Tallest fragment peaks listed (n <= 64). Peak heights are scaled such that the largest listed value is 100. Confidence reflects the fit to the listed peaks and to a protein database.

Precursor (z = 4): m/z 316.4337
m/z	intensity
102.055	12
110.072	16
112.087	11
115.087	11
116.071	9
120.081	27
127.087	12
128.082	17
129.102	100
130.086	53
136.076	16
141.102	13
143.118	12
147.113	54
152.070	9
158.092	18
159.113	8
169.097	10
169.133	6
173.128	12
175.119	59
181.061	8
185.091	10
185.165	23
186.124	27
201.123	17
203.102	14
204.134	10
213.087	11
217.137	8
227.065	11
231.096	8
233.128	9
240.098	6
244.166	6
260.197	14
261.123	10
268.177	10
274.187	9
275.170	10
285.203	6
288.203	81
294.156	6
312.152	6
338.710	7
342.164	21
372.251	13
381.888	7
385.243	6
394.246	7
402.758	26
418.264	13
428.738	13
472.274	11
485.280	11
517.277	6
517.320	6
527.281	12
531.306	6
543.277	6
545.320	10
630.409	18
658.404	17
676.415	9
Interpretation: TEDIKRPYLK (almost certain)
Molecular formula: C57H95N15O17
Precursor error: +2.1 ppm
Intensity explained: 35%
Bonds covered: 5 of 9
Source protein: 60S ribosomal protein L20 (NCU08389, V5IQT8)
Order not shown by the fragments: T1-E2, D3-I4, R6-Y8
Ion assignments: 102.06 = imm. E, 112.09 = imm. R-NH3, 129.10 = y1-H2O, 130.09 = y1-NH3, 136.08 = imm. Y, 147.11 = y1, 203.10 = a2, 213.09 = b2-H2O, 231.10 = b2, 260.20 = y2, 294.16 = b5++, 338.71 = y5++, 394.25 = y6-NH3++, 402.76 = y6++, 545.32 = internal KRPY, 676.42 = y5

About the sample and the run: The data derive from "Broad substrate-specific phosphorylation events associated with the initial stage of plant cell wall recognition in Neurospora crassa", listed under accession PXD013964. The sample was obtained from Neurospora crassa. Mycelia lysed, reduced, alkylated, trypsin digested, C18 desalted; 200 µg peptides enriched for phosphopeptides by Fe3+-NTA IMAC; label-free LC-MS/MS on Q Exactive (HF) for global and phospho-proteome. Experimental condition: strain: FGSC 2489; genotype: wild type; medium: Vogel's salts, pre-grown on 2% sucrose; treatment: glucomannodextrins; dose: 2 mM; time: 2 minute. Peptides were produced with trypsin as the protease.